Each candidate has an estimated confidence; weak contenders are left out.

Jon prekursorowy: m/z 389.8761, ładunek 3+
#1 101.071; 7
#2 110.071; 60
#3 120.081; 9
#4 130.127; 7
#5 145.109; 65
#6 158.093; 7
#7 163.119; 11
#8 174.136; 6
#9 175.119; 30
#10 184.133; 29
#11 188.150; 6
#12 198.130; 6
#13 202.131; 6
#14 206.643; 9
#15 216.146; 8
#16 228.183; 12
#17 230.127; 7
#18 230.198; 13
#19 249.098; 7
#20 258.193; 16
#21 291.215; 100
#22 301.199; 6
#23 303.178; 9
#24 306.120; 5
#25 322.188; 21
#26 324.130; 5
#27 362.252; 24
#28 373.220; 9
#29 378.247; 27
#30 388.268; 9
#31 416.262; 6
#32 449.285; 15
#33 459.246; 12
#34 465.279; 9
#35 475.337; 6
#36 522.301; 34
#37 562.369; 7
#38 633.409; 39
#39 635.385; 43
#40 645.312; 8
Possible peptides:
1) [iTRAQ4plex]-IHQGEHFR [0.99]
Precursor mass error: -0.2 ppm
Explained intensity: 38%
Backbone bonds with an ion: 6 of 7
Protein: Ubiquitin carboxyl-terminal hydrolase 7 (Usp7, Q6A4J8)
Species: Mus musculus
Precursor neutral mass: 1166.606 Da
Order taken from the database: G4-E5
Identified fragments: 101.071 is imm. Q, 110.071 is imm. H, 120.081 is imm. F, 145.109 is tag ion, 158.093 is y1-NH3+, 175.119 is y1+, 198.130 is b2++, 230.127 is y3++, 230.198 is a1+, 258.193 is b1+, 306.120 is int. GEH-H2O, 322.188 is y2+, 324.130 is int. GEH, 459.246 is y3+, 645.312 is y5+

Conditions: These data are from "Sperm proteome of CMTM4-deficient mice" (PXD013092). The sample derives from Mus musculus. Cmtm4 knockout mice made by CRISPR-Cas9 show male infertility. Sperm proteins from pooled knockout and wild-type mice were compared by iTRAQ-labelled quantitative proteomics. Recorded for this sample: material: sperm; itraq mix: Cmtm4 knockout and wild type. Digested with trypsin. MS instrument: Q Exactive.